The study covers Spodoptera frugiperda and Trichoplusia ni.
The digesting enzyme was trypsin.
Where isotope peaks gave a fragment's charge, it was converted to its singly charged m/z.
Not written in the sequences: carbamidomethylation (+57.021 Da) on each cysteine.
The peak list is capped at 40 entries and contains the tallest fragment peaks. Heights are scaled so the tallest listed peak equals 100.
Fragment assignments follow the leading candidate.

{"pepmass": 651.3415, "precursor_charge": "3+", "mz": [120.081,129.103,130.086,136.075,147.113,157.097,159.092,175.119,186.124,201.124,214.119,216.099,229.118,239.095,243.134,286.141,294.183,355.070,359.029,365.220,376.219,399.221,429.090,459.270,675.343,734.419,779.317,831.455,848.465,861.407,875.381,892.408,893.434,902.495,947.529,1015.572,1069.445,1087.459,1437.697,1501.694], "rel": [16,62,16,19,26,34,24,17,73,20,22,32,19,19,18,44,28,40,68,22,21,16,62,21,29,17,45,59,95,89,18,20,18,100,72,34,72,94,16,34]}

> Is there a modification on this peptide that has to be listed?
No, none.

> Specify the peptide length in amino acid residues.
Residue count: 18.

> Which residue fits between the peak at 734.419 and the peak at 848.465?
Difference 114.046, in line with asparagine (N) (residue mass 114.043).

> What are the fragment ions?
120.081 [imm F]; 129.103 [y1-H2O]; 130.086 [y1-NH3]; 136.075 [imm Y]; 147.113 [y1]; 216.099 [b2]; 286.141 [int. DGI]; 294.183 [y2]; 365.220 [y3]; 734.419 [y7]; 779.317 [b7]; 848.465 [y8]; 875.381 [b8-NH3]; 892.408 [b8]; 947.529 [y9]

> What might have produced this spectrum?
{"SQYDGIDILVNNAAIAFK": "secure, 99%"}